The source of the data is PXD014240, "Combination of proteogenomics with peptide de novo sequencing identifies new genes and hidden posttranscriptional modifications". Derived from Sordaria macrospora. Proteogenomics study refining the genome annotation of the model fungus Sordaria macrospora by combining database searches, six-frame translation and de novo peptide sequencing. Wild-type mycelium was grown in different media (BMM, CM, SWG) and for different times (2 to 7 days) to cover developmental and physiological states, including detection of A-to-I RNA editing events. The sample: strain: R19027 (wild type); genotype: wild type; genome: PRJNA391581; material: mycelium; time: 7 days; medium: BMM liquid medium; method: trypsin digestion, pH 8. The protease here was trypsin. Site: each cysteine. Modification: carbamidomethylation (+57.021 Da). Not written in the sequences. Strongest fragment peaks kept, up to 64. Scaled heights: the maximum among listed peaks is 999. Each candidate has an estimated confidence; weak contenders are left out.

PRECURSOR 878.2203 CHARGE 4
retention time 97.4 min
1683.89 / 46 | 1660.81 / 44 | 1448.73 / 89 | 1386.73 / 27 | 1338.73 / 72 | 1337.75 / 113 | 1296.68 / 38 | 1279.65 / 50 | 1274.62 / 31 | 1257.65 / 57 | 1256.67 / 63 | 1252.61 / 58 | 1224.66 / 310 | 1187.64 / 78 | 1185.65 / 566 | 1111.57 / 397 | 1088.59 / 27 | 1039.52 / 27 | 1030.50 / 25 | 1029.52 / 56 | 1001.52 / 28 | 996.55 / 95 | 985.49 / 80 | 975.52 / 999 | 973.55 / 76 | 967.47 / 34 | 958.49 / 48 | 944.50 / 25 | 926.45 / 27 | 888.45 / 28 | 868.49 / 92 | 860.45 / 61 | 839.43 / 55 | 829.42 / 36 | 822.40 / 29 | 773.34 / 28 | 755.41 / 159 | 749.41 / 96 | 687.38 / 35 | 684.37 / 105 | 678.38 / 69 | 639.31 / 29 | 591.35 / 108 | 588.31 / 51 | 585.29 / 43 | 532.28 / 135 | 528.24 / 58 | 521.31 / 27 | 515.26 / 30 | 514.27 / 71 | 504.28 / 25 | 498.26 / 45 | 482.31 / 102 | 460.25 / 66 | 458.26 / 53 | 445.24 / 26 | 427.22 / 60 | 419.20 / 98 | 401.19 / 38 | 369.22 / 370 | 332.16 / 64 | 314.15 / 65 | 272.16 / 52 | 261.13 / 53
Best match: IVSSAPTNNTPLTPFSISPSLEAPLPEASPAYIK (confidence 90%)
Elemental formula: C160H253N37O51; Theoretical neutral mass: 3508.8341 Da; Precursor error: +5.1 ppm; Organism: Sordaria macrospora; Order not shown by the fragments: I1-A5, P6-T10, P11-T13, P14-E22, P26-E27, P30-K34
Peak identities:
1683.89 / 46 (?) | 1660.81 / 44 (?) | 1448.73 / 89 (?) | 1386.73 / 27 (?) | 1338.73 / 72 (?) | 1337.75 / 113 (?) | 1296.68 / 38 (b13) | 1279.65 / 50 (b13-17) | 1274.62 / 31 (?) | 1257.65 / 57 (?) | 1256.67 / 63 (y12) | 1252.61 / 58 (?) | 1224.66 / 310 (?) | 1187.64 / 78 (?) | 1185.65 / 566 (y11) | 1111.57 / 397 (?) | 1088.59 / 27 (y10) | 1039.52 / 27 (?) | 1030.50 / 25 (?) | 1029.52 / 56 (?) | 1001.52 / 28 (?) | 996.55 / 95 (?) | 985.49 / 80 (b10) | 975.52 / 999 (y9) | 973.55 / 76 (?) | 967.47 / 34 (b10-18) | 958.49 / 48 (y9-17) | 944.50 / 25 (?) | 926.45 / 27 (?) | 888.45 / 28 (?) | 868.49 / 92 (?) | 860.45 / 61 (y8-18) | 839.43 / 55 (?) | 829.42 / 36 (?) | 822.40 / 29 (?) | 773.34 / 28 (?) | 755.41 / 159 (?) | 749.41 / 96 (y7) | 687.38 / 35 (?) | 684.37 / 105 (y13-18^2) | 678.38 / 69 (y6) | 639.31 / 29 (?) | 591.35 / 108 (y5) | 588.31 / 51 (?) | 585.29 / 43 (?) | 532.28 / 135 (?) | 528.24 / 58 (?) | 521.31 / 27 (?) | 515.26 / 30 (?) | 514.27 / 71 (?) | 504.28 / 25 (?) | 498.26 / 45 (int(PSLEA)) | 482.31 / 102 (?) | 460.25 / 66 (?) | 458.26 / 53 (b5) | 445.24 / 26 (int(PFSI)) | 427.22 / 60 (int(PSLE)) | 419.20 / 98 (?) | 401.19 / 38 (?) | 369.22 / 370 (?) | 332.16 / 64 (int(PFS)) | 314.15 / 65 (int(PFS-18)) | 272.16 / 52 (?) | 261.13 / 53 (?)
Probably mixed in: SALM[+15.9949]LLDQLASDLPPR, 2+, precursor 878.47. Ions: y3 369.22, b4 419.20, y4 482.31, b5 532.28, y8 868.49, y10 1111.57, y11 1224.66, b12 1274.62